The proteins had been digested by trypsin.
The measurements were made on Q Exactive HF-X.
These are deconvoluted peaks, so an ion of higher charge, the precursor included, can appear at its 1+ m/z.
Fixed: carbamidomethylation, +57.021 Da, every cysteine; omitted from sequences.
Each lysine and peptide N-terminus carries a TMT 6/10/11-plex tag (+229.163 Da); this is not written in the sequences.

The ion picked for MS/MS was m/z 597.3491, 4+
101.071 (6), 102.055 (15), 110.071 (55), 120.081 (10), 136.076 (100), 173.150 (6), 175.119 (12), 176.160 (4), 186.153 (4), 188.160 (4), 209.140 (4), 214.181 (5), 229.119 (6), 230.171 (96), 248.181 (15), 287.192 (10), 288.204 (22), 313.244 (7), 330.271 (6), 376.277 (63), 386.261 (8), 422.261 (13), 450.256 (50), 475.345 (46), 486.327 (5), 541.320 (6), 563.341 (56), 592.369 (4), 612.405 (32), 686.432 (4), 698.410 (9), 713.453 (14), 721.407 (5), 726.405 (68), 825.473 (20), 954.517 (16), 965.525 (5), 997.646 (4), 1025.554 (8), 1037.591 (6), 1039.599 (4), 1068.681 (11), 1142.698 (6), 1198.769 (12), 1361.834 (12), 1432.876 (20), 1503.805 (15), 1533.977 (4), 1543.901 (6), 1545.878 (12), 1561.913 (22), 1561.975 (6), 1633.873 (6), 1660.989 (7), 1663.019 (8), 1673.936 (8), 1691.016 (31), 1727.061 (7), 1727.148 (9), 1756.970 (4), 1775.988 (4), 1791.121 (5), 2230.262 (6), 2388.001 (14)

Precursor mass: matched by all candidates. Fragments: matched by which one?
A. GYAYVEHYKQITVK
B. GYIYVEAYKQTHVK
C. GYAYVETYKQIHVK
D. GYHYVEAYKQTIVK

B - GYIYVEAYKQTHVK.

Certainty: secure
Peak labels:
- Imm-Y, 136.076
- tag ion, 230.171
- b4, 726.405
- y1, 376.277
- b3, 563.341
- Imm-H, 110.071
- b2, 450.256
- y2, 475.345
- y3, 612.405
- y9, 1561.913
- b5, 825.473
- y8, 1432.876
- b6, 954.517
- Imm-E, 102.055
- y4, 713.453
- a2, 422.261
- y7, 1361.834
- y6, 1198.769
- b9, 1545.878
- b1, 287.192
- a4, 698.410
- b7, 1025.554
- b10, 1673.936
- y10, 1660.989
- int(VE), 229.119
- Imm-Q, 101.071
- y9-H2O, 1543.901
- int(EAYK), 721.407
- int(KQ), 486.327
- int(AYK), 592.369
- b11-H2O, 1756.970